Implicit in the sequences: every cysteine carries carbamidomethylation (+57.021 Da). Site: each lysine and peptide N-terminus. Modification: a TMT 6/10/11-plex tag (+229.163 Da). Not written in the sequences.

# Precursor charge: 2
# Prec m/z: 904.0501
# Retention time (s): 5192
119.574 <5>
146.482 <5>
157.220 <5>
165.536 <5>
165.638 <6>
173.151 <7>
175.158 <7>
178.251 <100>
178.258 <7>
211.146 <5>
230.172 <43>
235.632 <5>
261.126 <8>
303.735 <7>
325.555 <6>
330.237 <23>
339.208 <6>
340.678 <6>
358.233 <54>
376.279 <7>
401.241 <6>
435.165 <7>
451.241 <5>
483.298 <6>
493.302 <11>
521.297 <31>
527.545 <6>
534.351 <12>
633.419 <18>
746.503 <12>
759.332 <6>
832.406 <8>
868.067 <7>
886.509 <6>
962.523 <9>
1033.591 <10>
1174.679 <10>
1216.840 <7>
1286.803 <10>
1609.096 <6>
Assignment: QYPVGTSVIVTGK
How sure: 99%
Modified residues: only the fixed ones; Chemical formula: C77[13C]8H141N17[15N]2O23; Calculated monoisotopic mass: 1806.0657 Da; Precursor error: +11.0 ppm; Bond coverage: 7 of 12; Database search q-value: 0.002; Protein match: ATP-dependent DNA helicase RecG (Dhaf_3834, B8FS62); Position in protein: 238-250; Precursor neutral mass: 1806.086 Da
Annotation: cleaved tag at 230.172; a1 at 330.237; b1 at 358.233; y1 at 376.279; int(TSVI) at 401.241; a2 at 493.302; b2 at 521.297; y3 at 534.351; y4 at 633.419; y5 at 746.503; b7 at 962.523; b9 at 1174.679; y11 at 1286.803

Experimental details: The sample comes from Desulfitobacterium hafniense DCB-2. Sample details: strain: DCB-2; material: cells; extract: OFF-Gel peptide fraction; fraction: 12. The proteins had been digested by trypsin. These are HCD spectra acquired on Orbitrap Fusion Lumos.